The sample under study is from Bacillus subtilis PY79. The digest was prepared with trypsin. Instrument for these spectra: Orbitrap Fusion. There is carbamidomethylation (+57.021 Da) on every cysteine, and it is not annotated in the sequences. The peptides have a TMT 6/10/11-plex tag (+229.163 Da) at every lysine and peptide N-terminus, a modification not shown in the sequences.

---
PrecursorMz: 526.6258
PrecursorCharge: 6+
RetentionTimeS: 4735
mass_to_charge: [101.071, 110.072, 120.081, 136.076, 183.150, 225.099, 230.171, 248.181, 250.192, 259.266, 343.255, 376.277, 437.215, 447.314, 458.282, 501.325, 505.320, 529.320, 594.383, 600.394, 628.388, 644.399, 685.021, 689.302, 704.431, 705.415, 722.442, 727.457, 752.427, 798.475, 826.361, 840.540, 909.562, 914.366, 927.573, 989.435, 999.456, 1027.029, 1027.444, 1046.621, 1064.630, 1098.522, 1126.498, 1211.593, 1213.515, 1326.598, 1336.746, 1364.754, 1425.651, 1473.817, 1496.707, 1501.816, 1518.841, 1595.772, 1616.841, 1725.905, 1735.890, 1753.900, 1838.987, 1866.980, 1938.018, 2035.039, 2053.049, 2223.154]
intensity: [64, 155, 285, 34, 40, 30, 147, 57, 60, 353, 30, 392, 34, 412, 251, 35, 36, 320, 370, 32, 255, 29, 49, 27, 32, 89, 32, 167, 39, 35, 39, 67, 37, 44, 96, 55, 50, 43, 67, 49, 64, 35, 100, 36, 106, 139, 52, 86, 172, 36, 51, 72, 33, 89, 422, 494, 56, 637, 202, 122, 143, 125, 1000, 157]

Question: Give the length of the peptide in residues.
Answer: Length: 24 residues.

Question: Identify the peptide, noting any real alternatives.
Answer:
1. LDAVVLSHYHHDHIADIGPLQFAK - almost certain

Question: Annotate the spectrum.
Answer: 376.277 -> y1 | 447.314 -> y2 | 594.383 -> y3 | 722.442 -> y4 | 343.255 -> b1 | 458.282 -> b2 | 529.320 -> b3 | 628.388 -> b4 | 727.457 -> b5 | 840.540 -> b6 | 927.573 -> b7 | 1064.630 -> b8 | 1364.754 -> b10 | 1501.816 -> b11 | 1616.841 -> b12 | 1753.900 -> b13 | 1866.980 -> b14 | 1938.018 -> b15 | 2053.049 -> b16 | 1027.029 -> b16^2 | 685.021 -> b16^3 | 2223.154 -> b18 | 704.431 -> y4-18 | 705.415 -> y4-17 | 909.562 -> b7-18 | 1046.621 -> b8-18 | 1735.890 -> b13-18 | 2035.039 -> b16-18 | 501.325 -> a3 | 600.394 -> a4 | 1473.817 -> a11 | 1725.905 -> a13 | 1838.987 -> a14 | 225.099 -> internal-SH | 437.215 -> internal-DHIA | 101.071 -> Q immonium | 110.072 -> H immonium | 120.081 -> F immonium | 136.076 -> Y immonium | 230.171 -> whole tag

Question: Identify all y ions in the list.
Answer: y1, y2, y3 and y4.

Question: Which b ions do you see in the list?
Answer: b1, b2, b3, b4, b5, b6, b7, b8, b10, b11, b12, b13, b14, b15, b16 and b18.